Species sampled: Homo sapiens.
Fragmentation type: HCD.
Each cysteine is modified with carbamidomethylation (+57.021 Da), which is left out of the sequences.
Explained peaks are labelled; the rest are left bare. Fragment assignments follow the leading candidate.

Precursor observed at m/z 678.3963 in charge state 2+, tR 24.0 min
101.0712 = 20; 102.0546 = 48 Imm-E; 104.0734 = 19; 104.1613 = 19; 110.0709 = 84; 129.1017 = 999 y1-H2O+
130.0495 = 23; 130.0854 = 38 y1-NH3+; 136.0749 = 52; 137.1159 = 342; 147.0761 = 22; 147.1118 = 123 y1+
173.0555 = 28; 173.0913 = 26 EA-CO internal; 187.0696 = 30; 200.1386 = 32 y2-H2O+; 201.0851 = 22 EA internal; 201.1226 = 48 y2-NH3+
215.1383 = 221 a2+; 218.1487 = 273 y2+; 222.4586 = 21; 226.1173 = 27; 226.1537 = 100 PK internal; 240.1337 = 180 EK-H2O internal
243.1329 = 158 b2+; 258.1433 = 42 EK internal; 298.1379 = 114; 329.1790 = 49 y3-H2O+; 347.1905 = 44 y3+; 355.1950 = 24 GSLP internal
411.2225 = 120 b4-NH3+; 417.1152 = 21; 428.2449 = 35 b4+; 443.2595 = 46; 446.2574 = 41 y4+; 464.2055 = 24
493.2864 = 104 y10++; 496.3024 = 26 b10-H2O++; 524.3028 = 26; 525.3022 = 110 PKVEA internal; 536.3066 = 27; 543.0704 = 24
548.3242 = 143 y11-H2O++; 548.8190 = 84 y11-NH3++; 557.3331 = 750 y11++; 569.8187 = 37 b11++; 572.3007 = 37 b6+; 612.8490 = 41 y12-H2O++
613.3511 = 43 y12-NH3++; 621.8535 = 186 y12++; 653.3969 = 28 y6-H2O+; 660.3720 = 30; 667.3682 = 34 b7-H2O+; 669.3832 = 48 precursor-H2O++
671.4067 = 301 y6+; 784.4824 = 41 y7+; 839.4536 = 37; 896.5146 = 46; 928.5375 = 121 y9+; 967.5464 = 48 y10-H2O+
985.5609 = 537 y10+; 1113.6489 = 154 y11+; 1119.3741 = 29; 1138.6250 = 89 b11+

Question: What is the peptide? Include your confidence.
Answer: IEKGGSLPKVEAK
Confidence in the match: 99%